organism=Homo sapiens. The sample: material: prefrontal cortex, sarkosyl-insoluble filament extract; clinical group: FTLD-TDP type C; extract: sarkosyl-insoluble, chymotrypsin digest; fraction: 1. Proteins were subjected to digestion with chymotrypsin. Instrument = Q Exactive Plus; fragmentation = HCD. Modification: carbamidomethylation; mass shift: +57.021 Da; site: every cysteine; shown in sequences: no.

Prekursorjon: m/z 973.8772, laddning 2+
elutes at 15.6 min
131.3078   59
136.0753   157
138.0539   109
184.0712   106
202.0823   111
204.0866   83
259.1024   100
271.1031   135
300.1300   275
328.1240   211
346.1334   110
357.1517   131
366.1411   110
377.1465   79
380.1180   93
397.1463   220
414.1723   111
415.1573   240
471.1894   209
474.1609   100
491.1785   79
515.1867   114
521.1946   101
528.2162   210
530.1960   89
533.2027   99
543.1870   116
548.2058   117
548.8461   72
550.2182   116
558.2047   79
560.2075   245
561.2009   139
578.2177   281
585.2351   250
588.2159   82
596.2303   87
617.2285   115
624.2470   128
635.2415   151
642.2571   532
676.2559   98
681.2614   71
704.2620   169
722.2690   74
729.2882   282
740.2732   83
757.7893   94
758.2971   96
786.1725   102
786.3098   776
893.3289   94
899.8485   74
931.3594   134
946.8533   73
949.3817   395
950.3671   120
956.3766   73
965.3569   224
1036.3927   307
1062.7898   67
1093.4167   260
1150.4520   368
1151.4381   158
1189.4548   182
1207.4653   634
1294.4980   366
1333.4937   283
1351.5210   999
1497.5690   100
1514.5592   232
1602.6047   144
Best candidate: GSGGSSYGSGGGSYGSGGGGGGHGS, 99%
Modified residues: none
Precursor error: -1.3 ppm
Matched intensity: 72%
Species: Homo sapiens
Neutral mass: 1945.740 Da
Termini: one end was not made by the enzyme
Order not shown by the fragments: G1-G3, H23-S25
Ions assigned: immonium Y at 136.0753, b3-H2O at 184.0712, b3 at 202.0823, b4 at 259.1024, y3 at 300.1300, b5-H2O at 328.1240, b5 at 346.1334, y4 at 357.1517, y5 at 414.1723, b6-H2O at 415.1573, y6 at 471.1894, y7 at 528.2162, b7-H2O at 578.2177, y8 at 585.2351, b7 at 596.2303, y9-H2O at 624.2470, b8-H2O at 635.2415, y9 at 642.2571, y18^2+ at 676.2559, b9-H2O at 722.2690, y10 at 729.2882, b9 at 740.2732, y19^2+ at 757.7893, y19^2+ iso1 at 758.2971, y11 at 786.3098, b12-H2O at 893.3289, y12-H2O at 931.3594, y12 at 949.3817, prec-NH3^2+ at 965.3569, y13 at 1036.3927, y14 at 1093.4167, y15 at 1150.4520, y16-H2O at 1189.4548, y16 at 1207.4653, y17 at 1294.4980, y18-H2O at 1333.4937, y18 at 1351.5210, y19 at 1514.5592